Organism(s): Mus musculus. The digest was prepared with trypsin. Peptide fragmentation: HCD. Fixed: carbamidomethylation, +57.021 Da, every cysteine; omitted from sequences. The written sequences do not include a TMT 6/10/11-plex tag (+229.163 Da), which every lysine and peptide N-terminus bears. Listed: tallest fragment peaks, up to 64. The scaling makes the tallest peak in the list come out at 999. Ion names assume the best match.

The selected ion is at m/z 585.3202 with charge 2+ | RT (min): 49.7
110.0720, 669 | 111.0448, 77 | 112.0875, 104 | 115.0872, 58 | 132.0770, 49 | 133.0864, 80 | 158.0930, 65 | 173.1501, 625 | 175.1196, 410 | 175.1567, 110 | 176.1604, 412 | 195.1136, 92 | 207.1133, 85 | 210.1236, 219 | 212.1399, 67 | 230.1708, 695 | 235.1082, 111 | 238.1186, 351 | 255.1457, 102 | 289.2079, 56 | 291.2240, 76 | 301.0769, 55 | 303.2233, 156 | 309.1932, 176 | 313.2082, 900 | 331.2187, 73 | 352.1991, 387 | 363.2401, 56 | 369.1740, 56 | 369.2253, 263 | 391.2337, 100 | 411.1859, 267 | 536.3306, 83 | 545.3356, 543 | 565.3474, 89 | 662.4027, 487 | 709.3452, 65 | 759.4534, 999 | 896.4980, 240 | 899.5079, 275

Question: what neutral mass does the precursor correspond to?
First m/z − 1.00728, then × 2: 1168.626 Da.

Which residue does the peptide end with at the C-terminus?
Arginine, symbol R.

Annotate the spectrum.
175.12 y(1), 369.23 y(3), 565.35 y(5), 662.40 y(6), 759.45 y(7), 411.19 b(1), 158.09 y(1)-NH3, 255.15 y(2)-NH3, 352.20 y(3)-NH3, 536.33 precursor-H3PO4^2, 391.23 int. PPPV, 112.09 R-NH3 immonium, 230.17 tag ion

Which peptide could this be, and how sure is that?
T(+79.97)PPPVPPR
Confidence: 0.99

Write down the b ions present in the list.
b1.

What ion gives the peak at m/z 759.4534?
Ion: y(7). m/z: 759.4534. Corresponds to the last 7 residues (PPPVPPR), charge 1+.